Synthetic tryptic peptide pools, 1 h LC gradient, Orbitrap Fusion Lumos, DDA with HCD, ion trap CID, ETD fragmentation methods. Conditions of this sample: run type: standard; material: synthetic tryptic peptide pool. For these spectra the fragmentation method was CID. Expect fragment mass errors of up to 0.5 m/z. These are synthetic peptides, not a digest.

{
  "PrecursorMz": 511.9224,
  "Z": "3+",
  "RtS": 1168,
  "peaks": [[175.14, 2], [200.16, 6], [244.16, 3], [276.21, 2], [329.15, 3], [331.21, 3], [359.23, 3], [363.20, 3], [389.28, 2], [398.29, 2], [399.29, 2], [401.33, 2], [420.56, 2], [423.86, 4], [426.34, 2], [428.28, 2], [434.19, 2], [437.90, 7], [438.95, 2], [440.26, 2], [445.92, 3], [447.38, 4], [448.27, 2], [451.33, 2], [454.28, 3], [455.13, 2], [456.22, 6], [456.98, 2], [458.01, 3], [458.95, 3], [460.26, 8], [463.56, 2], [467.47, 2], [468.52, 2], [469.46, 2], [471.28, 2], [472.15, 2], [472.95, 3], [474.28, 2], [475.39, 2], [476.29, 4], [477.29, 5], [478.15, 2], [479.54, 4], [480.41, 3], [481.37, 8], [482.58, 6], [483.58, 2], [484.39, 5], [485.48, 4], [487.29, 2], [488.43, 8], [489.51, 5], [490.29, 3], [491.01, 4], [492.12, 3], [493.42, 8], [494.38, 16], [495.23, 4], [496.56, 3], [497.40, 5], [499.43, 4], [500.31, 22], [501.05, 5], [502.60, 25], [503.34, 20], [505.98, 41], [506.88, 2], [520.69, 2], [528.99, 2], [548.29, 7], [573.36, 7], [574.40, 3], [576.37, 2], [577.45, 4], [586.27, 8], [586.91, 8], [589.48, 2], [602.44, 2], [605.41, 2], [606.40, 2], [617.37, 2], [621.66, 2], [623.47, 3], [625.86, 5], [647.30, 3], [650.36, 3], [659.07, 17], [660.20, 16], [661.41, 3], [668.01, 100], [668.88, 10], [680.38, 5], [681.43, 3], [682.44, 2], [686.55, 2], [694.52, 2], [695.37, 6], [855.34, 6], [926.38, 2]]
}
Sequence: AKYMENHSIEGVR (confident, 99%)
Modified residues: none; Theoretical neutral mass: 1532.7406 Da; Mass error: +3.1 ppm; Bonds covered: 7 of 12; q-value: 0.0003; Measured neutral mass: 1532.745 Da; Termini: one end was not made by the enzyme; Residues the ladder does not order: A1-K2, N6-S8, G11-R13
Annotation: [(668.01, "y11++"), (505.98, "p-H2O+++"), (659.07, "y11-H2O++"), (494.38, "b4"), (481.37, "b8++"), (460.26, "y4"), (586.27, "y10++"), (573.36, "y5"), (200.16, "b2"), (456.22, "y8++"), (495.23, "b4 iso1"), (476.29, "b4-H2O"), (363.20, "b3"), (331.21, "y3"), (574.40, "y5 iso1")]